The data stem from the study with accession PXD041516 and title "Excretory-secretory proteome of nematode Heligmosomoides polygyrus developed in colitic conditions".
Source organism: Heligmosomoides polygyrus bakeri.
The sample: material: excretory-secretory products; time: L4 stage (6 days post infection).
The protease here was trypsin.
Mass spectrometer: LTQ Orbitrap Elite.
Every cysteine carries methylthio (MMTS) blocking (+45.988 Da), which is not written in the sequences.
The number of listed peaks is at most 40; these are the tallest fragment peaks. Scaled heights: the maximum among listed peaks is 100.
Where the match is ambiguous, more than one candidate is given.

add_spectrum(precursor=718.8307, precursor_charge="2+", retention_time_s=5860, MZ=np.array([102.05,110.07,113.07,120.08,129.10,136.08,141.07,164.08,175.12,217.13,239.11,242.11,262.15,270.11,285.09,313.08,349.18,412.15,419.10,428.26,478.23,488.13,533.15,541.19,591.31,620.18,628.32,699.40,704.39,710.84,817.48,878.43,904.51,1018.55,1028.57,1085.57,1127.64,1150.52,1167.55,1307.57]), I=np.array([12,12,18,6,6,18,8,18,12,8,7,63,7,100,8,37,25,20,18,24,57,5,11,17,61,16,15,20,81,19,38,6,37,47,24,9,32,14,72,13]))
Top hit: [Delta:H(2)C(2)]-NECNSLLIESSR
Est. probability: 90%
Could also be: -
Modified residues: an acetaldehyde adduct on the N-terminus; Theoretical neutral mass: 1435.6435 Da; Error: +2.3 ppm; Explained intensity: 68%; Cleavages seen: 11 of 11; From protein: F-BAR domain-containing protein (HPBE_LOCUS9834, A0A3P7ZEG5)
Assignments: {"immonium E": 102.05, "a1+": 113.07, "b1+": 141.07, "y1+": 175.12, "a2+": 242.11, "y2+": 262.15, "b2+": 270.11, "y3+": 349.18, "b3+": 419.10, "y4+": 478.23, "b4+": 533.15, "y5+": 591.31, "b5+": 620.18, "y6+": 704.39, "y7+": 817.48, "y8+": 904.51, "y9+": 1018.55, "y10-NH3+": 1150.52, "y10+": 1167.55}